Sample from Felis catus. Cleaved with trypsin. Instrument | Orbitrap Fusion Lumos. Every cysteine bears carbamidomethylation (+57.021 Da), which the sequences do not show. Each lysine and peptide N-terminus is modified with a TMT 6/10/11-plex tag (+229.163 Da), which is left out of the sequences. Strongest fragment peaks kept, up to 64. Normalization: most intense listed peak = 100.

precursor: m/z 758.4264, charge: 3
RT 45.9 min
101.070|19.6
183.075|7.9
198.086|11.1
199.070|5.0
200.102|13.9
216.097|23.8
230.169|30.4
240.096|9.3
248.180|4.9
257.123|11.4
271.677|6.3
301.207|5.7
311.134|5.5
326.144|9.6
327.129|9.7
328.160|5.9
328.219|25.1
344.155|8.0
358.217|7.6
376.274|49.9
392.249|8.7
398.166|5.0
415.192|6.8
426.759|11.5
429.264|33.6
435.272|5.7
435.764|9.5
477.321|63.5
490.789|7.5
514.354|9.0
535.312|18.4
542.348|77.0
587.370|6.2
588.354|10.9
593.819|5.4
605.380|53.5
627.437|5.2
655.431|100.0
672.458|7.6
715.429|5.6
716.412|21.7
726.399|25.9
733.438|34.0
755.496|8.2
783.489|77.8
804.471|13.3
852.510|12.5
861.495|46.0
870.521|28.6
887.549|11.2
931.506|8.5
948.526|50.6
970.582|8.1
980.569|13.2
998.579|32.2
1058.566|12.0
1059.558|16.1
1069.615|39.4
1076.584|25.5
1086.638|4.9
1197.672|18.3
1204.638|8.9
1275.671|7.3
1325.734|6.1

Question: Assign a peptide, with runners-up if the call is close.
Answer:
1. AQLLQSQAQQSGAQQTK (confidence 99%)

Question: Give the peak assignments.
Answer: 101.07 = Q immonium; 198.09 = internal-QS-H2O; 200.10 = internal-QA; 216.10 = internal-QS; 230.17 = intact tag; 257.12 = internal-QQ; 301.21 = b1; 326.14 = internal-QSQ-H2O; 328.16 = internal-QAQ; 344.16 = internal-QSQ; 358.22 = y4-H2O 2+; 376.27 = y1; 415.19 = internal-QSQA; 429.26 = b2; 477.32 = y2; 514.35 = a3; 542.35 = b3; 587.37 = y3-H2O; 588.35 = y3-NH3; 593.82 = y9-H2O 2+; 605.38 = y3; 627.44 = a4; 655.43 = b4; 715.43 = y4-H2O; 716.41 = y4-NH3; 733.44 = y4; 755.50 = a5; 783.49 = b5; 804.47 = y5; 852.51 = b6-H2O; 861.50 = y6; 870.52 = b6; 931.51 = y7-NH3; 948.53 = y7; 970.58 = a7; 980.57 = b7-H2O; 998.58 = b7; 1058.57 = y8-H2O; 1059.56 = y8-NH3; 1069.62 = b8; 1076.58 = y8; 1197.67 = b9; 1204.64 = y9; 1275.67 = y10; 1325.73 = b10

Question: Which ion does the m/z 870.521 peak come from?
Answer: m/z 870.521 corresponds to b6, i.e. the first 6 residues (AQLLQS), charge 1+.